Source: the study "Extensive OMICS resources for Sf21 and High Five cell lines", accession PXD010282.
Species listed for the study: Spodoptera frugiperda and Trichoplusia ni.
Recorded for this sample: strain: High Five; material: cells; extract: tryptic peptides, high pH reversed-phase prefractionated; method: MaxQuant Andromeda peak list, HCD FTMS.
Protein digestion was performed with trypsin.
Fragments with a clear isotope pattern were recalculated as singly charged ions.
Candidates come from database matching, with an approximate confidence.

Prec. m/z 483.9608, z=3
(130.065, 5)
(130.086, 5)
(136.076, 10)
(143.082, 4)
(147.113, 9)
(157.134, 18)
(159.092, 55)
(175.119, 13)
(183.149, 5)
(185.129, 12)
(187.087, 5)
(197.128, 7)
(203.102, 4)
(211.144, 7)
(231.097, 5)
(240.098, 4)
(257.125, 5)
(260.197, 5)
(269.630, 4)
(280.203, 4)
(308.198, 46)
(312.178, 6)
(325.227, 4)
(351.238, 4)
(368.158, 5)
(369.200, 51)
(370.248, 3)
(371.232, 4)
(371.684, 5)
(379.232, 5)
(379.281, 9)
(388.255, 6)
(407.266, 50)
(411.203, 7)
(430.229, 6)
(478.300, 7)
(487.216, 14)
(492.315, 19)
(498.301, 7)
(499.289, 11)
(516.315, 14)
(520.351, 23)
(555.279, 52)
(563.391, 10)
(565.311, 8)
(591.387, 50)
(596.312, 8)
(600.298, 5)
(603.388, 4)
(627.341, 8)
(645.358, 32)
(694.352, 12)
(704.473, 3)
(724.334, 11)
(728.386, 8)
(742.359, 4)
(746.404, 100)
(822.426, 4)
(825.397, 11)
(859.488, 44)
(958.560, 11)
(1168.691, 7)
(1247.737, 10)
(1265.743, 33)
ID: LAPPLVITEQQIK
Estimated probability: 99%
PTMs: none | Error: +0.2 ppm | Explained intensity: 64% | Bond coverage: 11 of 12 | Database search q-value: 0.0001 | Protein: Ornithine aminotransferase (LOC113501941, A0A7E5WEH0) | Position in protein: 381-393 | Observed mass: 1448.861 Da | Stretches of unproven order: L1-A2
Matched peaks: 130.086 y1-NH3, 147.113 y1, 157.134 a2, 183.149 int(PL-CO), 185.129 b2, 203.102 int(TE-CO), 211.144 int(PL), 231.097 int(TE), 257.125 int(QQ), 260.197 y2, 308.198 int(PPL), 351.238 a4, 370.248 y3-H2O, 371.232 y3-NH3, 379.232 b4, 388.255 y3, 407.266 int(PPLV), 487.216 int(TEQQ), 492.315 b5, 498.301 y4-H2O, 499.289 y4-NH3, 516.315 y4, 520.351 int(PPLVI), 563.391 a6, 591.387 b6, 627.341 y5-H2O, 645.358 y5, 704.473 b7, 728.386 y6-H2O, 746.404 y6, 859.488 y7, 958.560 y8, 1168.691 y10, 1247.737 y11-H2O, 1265.743 y11